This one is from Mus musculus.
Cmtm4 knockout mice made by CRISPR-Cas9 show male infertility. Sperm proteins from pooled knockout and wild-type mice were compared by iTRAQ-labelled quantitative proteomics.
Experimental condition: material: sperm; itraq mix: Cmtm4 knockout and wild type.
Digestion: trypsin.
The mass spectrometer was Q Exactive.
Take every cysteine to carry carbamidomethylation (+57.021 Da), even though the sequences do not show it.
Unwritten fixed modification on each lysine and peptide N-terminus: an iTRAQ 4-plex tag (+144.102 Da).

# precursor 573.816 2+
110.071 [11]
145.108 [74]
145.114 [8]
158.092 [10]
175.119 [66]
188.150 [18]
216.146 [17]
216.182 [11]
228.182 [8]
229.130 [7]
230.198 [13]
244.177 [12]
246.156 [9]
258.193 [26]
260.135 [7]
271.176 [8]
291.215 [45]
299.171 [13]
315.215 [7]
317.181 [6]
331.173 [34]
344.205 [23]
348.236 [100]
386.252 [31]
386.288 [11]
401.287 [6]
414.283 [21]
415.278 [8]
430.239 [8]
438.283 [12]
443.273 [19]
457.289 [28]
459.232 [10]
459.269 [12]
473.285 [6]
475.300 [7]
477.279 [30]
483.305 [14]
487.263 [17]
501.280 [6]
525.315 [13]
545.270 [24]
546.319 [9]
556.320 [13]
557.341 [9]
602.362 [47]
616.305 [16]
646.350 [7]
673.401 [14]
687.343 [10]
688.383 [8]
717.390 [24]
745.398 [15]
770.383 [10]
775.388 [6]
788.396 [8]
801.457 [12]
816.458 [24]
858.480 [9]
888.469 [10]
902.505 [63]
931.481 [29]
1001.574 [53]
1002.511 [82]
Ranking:
#1 ADVDAATLAR 99%
Modifications: only the fixed ones; Calculated mass: 1145.6162 Da; Intensity explained: 34%; Bond coverage: 9 of 9; Protein's organism: Mus musculus; Precursor neutral mass: 1145.617 Da; Order taken from the database: none
Fragment assignments:
175.119,y1
246.156,y2
602.362,y6
717.390,y7
816.458,y8
931.481,y9
216.146,b1
331.173,b2
430.239,b3
545.270,b4
616.305,b5
687.343,b6
788.396,b7
158.092,y1-NH3
229.130,y2-NH3
770.383,b7-H2O
188.150,a1
145.108,cleaved tag